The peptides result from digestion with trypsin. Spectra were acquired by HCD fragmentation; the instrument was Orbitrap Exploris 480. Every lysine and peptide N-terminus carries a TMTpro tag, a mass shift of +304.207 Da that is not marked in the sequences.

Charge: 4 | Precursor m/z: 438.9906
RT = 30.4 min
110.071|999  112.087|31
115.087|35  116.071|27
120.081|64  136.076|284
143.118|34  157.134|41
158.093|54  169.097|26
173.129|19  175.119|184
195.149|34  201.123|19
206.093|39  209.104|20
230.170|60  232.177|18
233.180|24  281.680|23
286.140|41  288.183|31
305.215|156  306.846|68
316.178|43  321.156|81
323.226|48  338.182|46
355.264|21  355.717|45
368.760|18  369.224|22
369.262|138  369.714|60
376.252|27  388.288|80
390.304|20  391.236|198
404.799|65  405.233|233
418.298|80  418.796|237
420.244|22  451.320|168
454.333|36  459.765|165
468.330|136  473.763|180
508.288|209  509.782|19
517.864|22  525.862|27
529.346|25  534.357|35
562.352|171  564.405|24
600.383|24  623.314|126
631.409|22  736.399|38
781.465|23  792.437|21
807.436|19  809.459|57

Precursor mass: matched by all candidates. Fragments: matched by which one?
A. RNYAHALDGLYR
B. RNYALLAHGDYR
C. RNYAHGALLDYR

RNYAHALDGLYR, labeled A.

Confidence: 0.99
Peak identities: [(110.071, "imm(H)"), (112.087, "imm(R-NH3)"), (136.076, "imm(Y)"), (158.093, "y1-NH3"), (175.119, "y1"), (209.104, "internal-AH"), (286.140, "internal-LDG"), (288.183, "b2^2+"), (305.215, "tag ion"), (316.178, "b5^3+"), (321.156, "y2-NH3"), (338.182, "y2"), (369.714, "b3^2+"), (405.233, "b4^2+"), (473.763, "b5^2+"), (508.288, "y4"), (623.314, "y5"), (736.399, "y6"), (781.465, "a4"), (792.437, "b4-NH3"), (807.436, "y7"), (809.459, "b4")]